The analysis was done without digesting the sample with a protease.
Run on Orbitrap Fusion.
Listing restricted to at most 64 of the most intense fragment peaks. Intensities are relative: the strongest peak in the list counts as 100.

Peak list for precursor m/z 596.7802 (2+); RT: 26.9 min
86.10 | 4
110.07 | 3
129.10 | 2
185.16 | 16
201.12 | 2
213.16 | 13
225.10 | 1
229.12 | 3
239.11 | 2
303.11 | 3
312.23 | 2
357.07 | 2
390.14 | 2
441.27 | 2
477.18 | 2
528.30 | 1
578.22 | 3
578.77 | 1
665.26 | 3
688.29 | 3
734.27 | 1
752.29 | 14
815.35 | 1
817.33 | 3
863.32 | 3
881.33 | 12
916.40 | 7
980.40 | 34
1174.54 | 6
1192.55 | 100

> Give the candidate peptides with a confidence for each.
LVVESSTSSHM[+15.9949] (99%)

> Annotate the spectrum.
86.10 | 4 immonium L/I
110.07 | 3 immonium H
129.10 | 2 ?
185.16 | 16 a2
201.12 | 2 internal VE-28
213.16 | 13 b2
225.10 | 1 internal SH
229.12 | 3 internal VE
239.11 | 2 y2-64
303.11 | 3 y2
312.23 | 2 b3
357.07 | 2 ?
390.14 | 2 y3
441.27 | 2 b4
477.18 | 2 y4
528.30 | 1 b5
578.22 | 3 y5
578.77 | 1 ?
665.26 | 3 y6
688.29 | 3 y7-64
734.27 | 1 y7-18
752.29 | 14 y7
815.35 | 1 ?
817.33 | 3 y8-64
863.32 | 3 y8-18
881.33 | 12 y8
916.40 | 7 y9-64
980.40 | 34 y9
1174.54 | 6 ?
1192.55 | 100 prec